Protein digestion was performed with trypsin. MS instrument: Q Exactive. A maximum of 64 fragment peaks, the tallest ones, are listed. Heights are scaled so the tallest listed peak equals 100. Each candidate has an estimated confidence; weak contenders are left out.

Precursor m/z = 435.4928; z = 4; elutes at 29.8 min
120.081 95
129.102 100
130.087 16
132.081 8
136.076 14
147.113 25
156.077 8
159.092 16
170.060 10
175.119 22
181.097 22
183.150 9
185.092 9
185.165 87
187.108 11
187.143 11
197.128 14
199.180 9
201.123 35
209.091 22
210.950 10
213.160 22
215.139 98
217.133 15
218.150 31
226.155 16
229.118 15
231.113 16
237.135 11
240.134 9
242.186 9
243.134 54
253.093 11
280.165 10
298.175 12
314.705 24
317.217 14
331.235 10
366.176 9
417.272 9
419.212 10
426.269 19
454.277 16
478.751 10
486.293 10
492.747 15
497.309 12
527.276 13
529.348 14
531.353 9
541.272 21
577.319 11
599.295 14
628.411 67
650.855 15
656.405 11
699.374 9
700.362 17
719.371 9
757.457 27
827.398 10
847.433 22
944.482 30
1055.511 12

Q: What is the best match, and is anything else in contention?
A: VIEPFSRVEIDHVAK
Est. probability: 0.99
Close rivals: none found

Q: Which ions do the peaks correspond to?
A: 120.08 is Imm-F; 129.10 is y1-H2O; 130.09 is y1-NH3; 147.11 is y1; 185.17 is a2; 201.12 is y2-NH3; 213.16 is b2; 218.15 is y2; 317.22 is y3; 366.18 is int(IDH); 454.28 is y4; 577.32 is y10²⁺; 650.86 is y11²⁺; 699.37 is y12²⁺